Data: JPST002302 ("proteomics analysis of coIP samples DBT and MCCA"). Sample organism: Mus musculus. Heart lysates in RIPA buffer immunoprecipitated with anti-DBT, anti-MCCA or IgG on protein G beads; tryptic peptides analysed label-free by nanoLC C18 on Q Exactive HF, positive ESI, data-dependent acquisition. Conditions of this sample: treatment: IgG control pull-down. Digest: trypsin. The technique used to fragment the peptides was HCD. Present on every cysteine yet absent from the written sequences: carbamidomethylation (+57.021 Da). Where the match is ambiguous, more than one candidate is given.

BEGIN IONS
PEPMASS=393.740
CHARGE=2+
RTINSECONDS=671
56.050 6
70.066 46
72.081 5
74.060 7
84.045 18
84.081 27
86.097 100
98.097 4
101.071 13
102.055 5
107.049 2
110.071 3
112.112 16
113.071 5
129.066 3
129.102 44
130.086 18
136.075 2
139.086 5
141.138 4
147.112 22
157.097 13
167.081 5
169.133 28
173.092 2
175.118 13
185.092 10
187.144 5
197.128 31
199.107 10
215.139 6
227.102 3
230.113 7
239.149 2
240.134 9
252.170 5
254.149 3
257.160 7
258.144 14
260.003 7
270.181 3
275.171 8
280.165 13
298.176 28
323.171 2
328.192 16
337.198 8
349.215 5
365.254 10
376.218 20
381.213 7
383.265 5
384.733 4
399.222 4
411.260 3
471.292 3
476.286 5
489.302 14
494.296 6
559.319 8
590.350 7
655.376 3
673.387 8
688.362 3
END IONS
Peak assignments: none made
First choice: no peptide assigned
Measured neutral mass: 785.465 Da